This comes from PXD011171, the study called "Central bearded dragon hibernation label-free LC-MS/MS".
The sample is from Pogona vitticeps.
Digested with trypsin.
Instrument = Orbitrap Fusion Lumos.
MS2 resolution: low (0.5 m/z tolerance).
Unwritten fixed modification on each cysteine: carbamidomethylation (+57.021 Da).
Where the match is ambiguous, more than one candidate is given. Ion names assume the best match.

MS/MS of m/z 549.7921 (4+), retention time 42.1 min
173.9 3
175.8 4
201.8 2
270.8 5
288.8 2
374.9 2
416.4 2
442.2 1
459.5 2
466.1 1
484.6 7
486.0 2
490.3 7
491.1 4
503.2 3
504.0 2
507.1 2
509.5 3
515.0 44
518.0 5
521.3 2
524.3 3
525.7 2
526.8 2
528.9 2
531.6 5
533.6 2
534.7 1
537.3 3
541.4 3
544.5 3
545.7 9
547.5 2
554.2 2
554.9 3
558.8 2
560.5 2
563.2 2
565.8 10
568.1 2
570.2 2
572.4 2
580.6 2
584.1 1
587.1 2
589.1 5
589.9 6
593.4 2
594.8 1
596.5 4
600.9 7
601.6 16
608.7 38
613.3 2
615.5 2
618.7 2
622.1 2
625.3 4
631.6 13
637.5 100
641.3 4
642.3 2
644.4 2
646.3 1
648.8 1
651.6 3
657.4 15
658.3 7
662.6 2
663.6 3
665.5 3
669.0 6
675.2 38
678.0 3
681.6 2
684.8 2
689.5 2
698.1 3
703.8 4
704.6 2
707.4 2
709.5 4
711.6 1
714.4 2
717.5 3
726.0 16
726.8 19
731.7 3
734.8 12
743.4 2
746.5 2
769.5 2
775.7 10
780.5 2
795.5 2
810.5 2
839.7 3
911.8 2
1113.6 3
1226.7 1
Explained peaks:
m/z 689.5: y6
m/z 565.8: y12^2
m/z 600.9: y13^2 +A
m/z 657.4: y14^2 +L
m/z 726.0: y15^2 +H
m/z 775.7: y16^2 +V
m/z 839.7: y17^2 +Q
Peptide call: SSLSGSQVHLAGAAGSPRASLSR
P(correct): 0.99
Lower-ranked matches: nothing close
Mods: none | Chemical formula: C90H154N32O32 | Monoisotopic mass: 2195.1407 Da | Precursor mass error: -0.6 ppm | Intensity explained: 11% | Bond coverage: 7 of 22 | Protein match: Proline-rich transmembrane protein 2 isoform X1 (PRRT2, A0A6J0U1L7) | Residues: 201-223 | Species: Pogona vitticeps | Order not fixed by the main ion series: S1-S6, G12-P17, R18-R23